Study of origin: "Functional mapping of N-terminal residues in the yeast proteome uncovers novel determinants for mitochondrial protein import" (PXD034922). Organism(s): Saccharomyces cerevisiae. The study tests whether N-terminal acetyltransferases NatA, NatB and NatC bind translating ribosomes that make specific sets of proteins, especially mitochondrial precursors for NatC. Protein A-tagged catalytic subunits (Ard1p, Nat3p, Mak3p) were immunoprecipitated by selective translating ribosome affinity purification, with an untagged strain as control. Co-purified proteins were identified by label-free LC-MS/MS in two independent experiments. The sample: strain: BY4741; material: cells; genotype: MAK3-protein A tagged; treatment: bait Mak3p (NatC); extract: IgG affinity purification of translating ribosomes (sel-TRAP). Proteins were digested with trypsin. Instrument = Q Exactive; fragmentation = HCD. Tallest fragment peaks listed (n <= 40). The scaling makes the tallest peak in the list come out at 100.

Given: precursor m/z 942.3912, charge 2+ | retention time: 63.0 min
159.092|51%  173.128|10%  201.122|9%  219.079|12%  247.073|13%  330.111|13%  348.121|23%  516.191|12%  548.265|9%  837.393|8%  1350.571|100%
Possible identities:
#1 DMTWPDDWTSTTQDGK (very likely)
Mods: none
Molecular formula: C80H114N20O31S
Matched intensity: 93%
Cleavages seen: 5 of 15
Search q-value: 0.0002
From protein: Methionine aminopeptidase 1 (MAP1, Q01662)
Observed mass: 1882.768 Da
Order not shown by the fragments: D1-M2, P5-W8, T9-T11, T12-K16
Fragment assignments: y5 (548.265), y8 (837.393), y12 (1350.571), b2 (247.073), b3 (348.121), b3-H2O (330.111), b4-H2O (516.191), a2 (219.079), imm. W (159.092)